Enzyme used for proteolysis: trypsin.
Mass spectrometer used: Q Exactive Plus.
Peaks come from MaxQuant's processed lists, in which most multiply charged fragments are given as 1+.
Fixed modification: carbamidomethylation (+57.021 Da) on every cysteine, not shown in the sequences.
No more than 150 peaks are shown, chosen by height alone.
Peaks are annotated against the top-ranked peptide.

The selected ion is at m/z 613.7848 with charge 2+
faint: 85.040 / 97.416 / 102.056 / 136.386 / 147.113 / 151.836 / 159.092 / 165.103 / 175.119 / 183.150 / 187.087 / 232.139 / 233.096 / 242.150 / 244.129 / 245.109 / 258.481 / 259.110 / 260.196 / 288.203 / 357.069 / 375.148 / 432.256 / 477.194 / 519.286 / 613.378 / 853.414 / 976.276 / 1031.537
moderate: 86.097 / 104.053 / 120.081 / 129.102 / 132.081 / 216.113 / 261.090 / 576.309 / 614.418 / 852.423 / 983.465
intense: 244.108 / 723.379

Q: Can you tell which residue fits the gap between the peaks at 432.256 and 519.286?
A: For a gap of 87.030, the match is serine (S), with residue mass 87.032.

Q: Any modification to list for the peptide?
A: No reportable modification.

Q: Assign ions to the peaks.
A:
ion	m/z
y(1) +R	175.12
y(2) +G	232.14
y(4) +VT	432.26
y(5) +S	519.29
y(6) +G	576.31
y(7) +F	723.38
y(8) +E	852.42
y(9) +M	983.47
b(2) +GW	244.11
b(3) +M	375.15
a(2)	216.11
int(ME-CO)	233.10
int(GSV)	244.13
int(ME)	261.09
imm(E)	102.06
imm(M)	104.05
imm(F)	120.08
imm(W)	159.09
b(2) 13C	245.11

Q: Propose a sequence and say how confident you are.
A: GWMEFGSVTGR
Reliability: almost certain

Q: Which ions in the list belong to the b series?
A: b2 and b3.